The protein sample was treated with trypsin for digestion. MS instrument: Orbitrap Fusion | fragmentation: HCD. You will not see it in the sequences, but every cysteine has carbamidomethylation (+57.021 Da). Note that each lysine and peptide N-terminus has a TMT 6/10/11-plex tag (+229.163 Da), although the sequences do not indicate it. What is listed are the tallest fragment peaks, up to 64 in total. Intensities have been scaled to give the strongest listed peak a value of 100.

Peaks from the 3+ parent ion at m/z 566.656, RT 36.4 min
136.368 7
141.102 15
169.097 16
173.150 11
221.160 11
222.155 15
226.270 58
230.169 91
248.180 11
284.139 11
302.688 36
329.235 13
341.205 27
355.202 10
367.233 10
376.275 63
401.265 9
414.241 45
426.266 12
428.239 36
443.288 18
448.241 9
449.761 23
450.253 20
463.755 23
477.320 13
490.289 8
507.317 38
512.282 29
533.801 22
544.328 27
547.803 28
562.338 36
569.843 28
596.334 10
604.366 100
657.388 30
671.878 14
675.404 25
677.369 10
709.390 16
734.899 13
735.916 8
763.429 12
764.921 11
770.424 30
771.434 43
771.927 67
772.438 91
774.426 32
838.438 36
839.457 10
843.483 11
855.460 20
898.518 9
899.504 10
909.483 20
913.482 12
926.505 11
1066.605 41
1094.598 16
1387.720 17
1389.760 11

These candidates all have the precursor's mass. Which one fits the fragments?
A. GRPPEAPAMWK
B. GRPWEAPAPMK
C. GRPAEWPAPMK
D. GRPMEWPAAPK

B
b and y ions that find a matching peak: 2 for A, 15 for B, 12 for C and 3 for D.

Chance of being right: 0.99
Peak identities: intact tag 230.17 | y3(2+) 302.69 | b4-NH3(2+) 355.20 | y1 376.28 | b2-NH3 426.27 | b5(2+) 428.24 | b2 443.29 | b6(2+) 463.76 | y2-NH3 490.29 | y2 507.32 | b7(2+) 512.28 | b8(2+) 547.80 | b9(2+) 596.33 | y3 604.37 | y4 675.40 | b4-NH3 709.39 | b5-NH3 838.44 | y6 843.48 | b5 855.46 | b6-NH3 909.48 | b6 926.51 | a8 1066.61 | b8 1094.60